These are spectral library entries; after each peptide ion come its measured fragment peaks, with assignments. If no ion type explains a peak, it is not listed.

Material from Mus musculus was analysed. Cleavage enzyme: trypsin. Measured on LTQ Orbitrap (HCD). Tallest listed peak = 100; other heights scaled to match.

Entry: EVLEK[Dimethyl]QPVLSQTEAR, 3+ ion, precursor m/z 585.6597
158.092:5.1 y1-NH3
169.134:18.6 PV-CO internal
175.119:23.6 y1
197.127:11.5 PV internal
201.123:48.1 a2
211.108:7.4 b2-H2O
216.097:5.8 SQ internal
229.118:8.3 b2
243.132:5.4 LE internal
246.156:27.7 y2
285.192:5.5 K[Dimethyl]Q internal
324.191:5.1 b3-H2O
369.213:5.2 b6-H2O++
375.198:7.4 y3
399.262:6.5 LEK[Dimethyl] internal
414.234:8.3 EK[Dimethyl]Q internal
476.245:22.7 y4
481.313:4.3 K[Dimethyl]QPV internal
527.319:18.6 LEK[Dimethyl]Q internal
587.278:5.8 y5-NH3
604.305:17.0 y5
609.362:25.2 b5-H2O
627.369:12.9 b5
642.866:7.3 y11++
673.331:4.8 y6-H2O
691.338:81.8 y6
698.388:5.1 y12-H2O++
707.390:7.1 y12++
727.429:5.0 a6
737.419:77.1 b6-H2O
755.430:40.4 b6
763.931:38.1 y13++
786.406:9.9 y7-H2O
804.421:100.0 y7
903.492:14.6 y8
933.540:14.3 b8-H2O
951.550:8.6 b8
1000.541:43.2 y9
1128.599:7.0 y10
Certainty: highly likely

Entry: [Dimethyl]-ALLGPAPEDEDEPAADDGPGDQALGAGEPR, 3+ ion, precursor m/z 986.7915
141.102:10.3 PA-CO internal
155.080:9.5 GP internal
169.097:24.4 PA internal
175.119:46.5 y1
185.164:9.6 a2
227.103:7.6 PE internal
245.075:19.7 ED internal
255.145:26.2 y2-NH3
258.111:7.4 AAD internal
270.108:10.9 DGP internal
272.171:100.0 y2
326.245:11.4 b3
327.128:8.5 DGPG internal
342.130:26.0 PED internal
355.163:16.3 PAAD internal
383.265:8.3 b4
398.164:11.3 PGDQ internal
458.234:20.9 y4
470.191:12.6 PAADD internal
529.274:11.4 y5
551.351:11.5 b6
586.197:27.9 PEDED internal
586.296:49.5 y6
699.376:17.6 y7
715.242:12.8 PEDEDE internal
770.415:25.3 y8
881.454:11.1 y9-NH3
898.475:18.5 y9
1070.536:11.0 y11
1167.575:16.9 y12
1224.581:24.7 y13
1339.643:12.5 y14
Certainty: highly likely